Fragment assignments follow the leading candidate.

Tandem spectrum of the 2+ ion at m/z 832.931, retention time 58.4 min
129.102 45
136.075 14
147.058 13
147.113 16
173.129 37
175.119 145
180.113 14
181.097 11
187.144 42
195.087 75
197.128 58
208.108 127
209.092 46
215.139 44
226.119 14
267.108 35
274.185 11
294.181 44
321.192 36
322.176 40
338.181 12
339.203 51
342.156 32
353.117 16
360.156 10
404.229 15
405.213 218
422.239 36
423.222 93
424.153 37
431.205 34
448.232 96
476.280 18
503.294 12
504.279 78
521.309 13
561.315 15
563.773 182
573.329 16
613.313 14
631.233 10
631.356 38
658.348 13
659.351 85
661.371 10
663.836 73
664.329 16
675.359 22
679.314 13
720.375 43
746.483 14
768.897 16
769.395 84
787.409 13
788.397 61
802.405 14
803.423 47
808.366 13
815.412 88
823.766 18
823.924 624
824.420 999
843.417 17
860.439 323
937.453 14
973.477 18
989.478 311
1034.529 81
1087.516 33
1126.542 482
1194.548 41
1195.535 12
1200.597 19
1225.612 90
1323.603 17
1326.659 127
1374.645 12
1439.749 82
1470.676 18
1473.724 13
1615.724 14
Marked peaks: 175.119 = y_1 +R, 274.185 = y_2 +V, 448.232 = y_3 +C[Propionamide], 561.315 = y_4 +I, 675.359 = y_5 +N, 803.423 = y_6 +Q, 860.439 = y_7 +G, 989.478 = y_8 +E, 1126.542 = y_9 +H, 563.773 = y_9²⁺, 1225.612 = y_10 +V, 613.313 = y_10²⁺, 1326.659 = y_11 +T, 663.836 = y_11²⁺, 1439.749 = y_12 +I, 720.375 = y_12²⁺, 768.897 = y_13²⁺ +P, 226.119 = b_2 +QP, 339.203 = b_3 +I, 431.205 = y_3-NH3, 843.417 = y_7-NH3, 208.108 = b_2-H2O, 209.092 = b_2-NH3, 321.192 = b_3-H2O, 322.176 = b_3-NH3, 422.239 = b_4-H2O, 423.222 = b_4-NH3, 521.309 = b_5-H2O, 659.351 = b_6-NH3, 787.409 = b_7-H2O, 788.397 = b_7-NH3, 973.477 = b_9-NH3, 1087.516 = b_10-NH3, 1200.597 = b_11-NH3, 1374.645 = b_12-NH3, 1473.724 = b_13-NH3, 823.924 = prec-H2O²⁺, 824.420 = prec-NH3²⁺, 187.144 = IT-CO internal, 197.128 = IT-H2O internal, 215.139 = IT internal, 267.108 = HE internal, 338.181 = TVH internal
Likeliest peptide: QPITVHEGQNIC[Propionamide]VR (high)
Elemental formula: C70H117N23O22S | Intensity explained: 79% | Bonds covered: 13 of 13 | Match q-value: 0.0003 | Protein match: Protein arginine N-methyltransferase 5 (Prmt5, Q8CIG8) | Location: 588-601 | Taxon: Mus musculus | Residues the ladder does not order: none

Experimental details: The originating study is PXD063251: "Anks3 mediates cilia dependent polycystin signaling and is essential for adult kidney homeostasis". This one is from Mus musculus. Protease used: trypsin. Measurements were performed with Q Exactive Plus as the instrument.